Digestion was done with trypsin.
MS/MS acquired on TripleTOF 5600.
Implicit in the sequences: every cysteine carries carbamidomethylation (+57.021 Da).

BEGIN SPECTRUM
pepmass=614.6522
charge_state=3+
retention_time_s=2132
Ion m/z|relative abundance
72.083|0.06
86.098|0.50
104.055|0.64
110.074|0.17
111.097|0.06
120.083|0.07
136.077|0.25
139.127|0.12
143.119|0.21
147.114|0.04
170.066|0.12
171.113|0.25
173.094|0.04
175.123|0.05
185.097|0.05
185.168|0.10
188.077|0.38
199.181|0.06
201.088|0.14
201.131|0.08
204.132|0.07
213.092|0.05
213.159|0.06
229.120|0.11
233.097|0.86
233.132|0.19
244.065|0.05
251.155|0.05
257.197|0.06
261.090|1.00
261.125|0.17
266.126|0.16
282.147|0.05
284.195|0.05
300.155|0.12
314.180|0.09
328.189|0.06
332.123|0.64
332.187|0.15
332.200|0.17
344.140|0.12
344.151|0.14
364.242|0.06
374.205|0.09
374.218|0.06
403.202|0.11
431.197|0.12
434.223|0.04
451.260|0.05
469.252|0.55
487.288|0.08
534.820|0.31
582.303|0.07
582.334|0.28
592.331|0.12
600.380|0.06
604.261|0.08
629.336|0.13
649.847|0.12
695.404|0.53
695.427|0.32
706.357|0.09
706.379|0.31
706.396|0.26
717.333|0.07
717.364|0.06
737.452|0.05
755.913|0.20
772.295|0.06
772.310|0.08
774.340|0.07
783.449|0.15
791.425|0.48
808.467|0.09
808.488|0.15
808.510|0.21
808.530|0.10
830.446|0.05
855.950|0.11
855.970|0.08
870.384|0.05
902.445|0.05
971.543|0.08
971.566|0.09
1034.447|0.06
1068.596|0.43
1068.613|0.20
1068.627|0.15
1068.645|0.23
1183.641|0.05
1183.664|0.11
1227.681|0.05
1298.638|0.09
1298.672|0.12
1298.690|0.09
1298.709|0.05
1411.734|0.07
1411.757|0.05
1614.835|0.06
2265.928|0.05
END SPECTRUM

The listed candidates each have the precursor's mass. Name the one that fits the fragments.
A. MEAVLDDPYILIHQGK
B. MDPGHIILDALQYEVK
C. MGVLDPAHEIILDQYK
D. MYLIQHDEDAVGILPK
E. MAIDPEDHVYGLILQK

The answer is A, MEAVLDDPYILIHQGK. Number of matched b and y ions: 24 for A, 2 for B, 2 for C, 2 for D and 6 for E.

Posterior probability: 0.99
Ions assigned:
| m/z | ion |
|---|---|
| 72.08 | V immonium |
| 86.10 | L/I immonium |
| 104.06 | M immonium |
| 110.07 | H immonium |
| 136.08 | Y immonium |
| 143.12 | int. AV-28 |
| 147.11 | y1 |
| 171.11 | int. AV |
| 201.09 | int. EA |
| 204.13 | y2 |
| 213.16 | int. VL |
| 229.12 | int. LD |
| 233.10 | a2 |
| 261.09 | b2 |
| 261.13 | int. PY |
| 266.13 | int. HQ |
| 282.15 | int. EAV-18 |
| 284.20 | int. AVL |
| 300.16 | int. EAV |
| 314.18 | y3-18 |
| 328.19 | int. VLD |
| 332.12 | b3 |
| 332.19 | y3 |
| 374.21 | int. PYI |
| 403.20 | a4 |
| 431.20 | b4 |
| 469.25 | y4 |
| 487.29 | int. PYIL |
| 534.82 | y9^2 |
| 582.33 | y5 |
| 592.33 | y10^2 |
| 649.85 | y11^2 |
| 695.43 | y6 |
| 706.38 | y12^2 |
| 755.91 | y13^2 |
| 774.34 | b7 |
| 791.43 | y14^2 |
| 808.51 | y7 |
| 855.95 | y15^2 |
| 971.57 | y8 |
| 1034.45 | b9 |
| 1068.63 | y9 |
| 1183.64 | y10 |
| 1298.67 | y11 |
| 1411.76 | y12 |